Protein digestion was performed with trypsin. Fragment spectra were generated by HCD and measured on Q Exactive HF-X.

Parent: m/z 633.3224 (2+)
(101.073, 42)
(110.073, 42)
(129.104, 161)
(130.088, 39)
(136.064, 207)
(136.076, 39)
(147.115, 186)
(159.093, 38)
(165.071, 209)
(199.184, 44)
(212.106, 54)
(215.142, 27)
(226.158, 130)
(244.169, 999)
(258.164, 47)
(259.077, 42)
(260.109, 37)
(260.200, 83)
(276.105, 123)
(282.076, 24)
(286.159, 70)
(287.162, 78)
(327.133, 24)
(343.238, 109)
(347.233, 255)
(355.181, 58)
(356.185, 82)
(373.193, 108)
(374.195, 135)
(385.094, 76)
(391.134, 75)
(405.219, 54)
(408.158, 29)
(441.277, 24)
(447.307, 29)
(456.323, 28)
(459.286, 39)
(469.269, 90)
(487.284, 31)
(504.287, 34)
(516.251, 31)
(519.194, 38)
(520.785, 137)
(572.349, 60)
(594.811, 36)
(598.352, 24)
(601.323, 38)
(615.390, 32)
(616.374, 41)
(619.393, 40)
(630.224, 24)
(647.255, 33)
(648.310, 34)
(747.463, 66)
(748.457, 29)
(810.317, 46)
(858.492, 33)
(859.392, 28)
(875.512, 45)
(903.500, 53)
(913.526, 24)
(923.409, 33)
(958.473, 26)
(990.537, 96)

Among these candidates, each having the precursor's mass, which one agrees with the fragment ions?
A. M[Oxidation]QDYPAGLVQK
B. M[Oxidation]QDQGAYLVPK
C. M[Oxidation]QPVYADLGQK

B
Matched b and y ions: 6 for A, 13 for B and 3 for C.

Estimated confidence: 99%
Peak identities: y2 = 244.169, y1 = 147.115, y1-H2O = 129.104, y2-H2O = 226.158, b2 = 276.105, y3 = 343.238, y9 = 990.537, b3 = 391.134, int(GAYL) = 405.219, b2-CH4SO = 212.106, b7 = 810.317, y8 = 875.512, Imm-Q = 101.073, b2-NH3 = 259.077, y5 = 619.393, y1-NH3 = 130.088, Imm-Y = 136.076, b4 = 519.194, precursor-CH4SO 2+ = 601.323, y8-NH3 = 858.492, b8 = 923.409, b6 = 647.255, y4 = 456.323, b9-CH4SO = 958.473, b6-NH3 = 630.224, b3-CH4SO = 327.133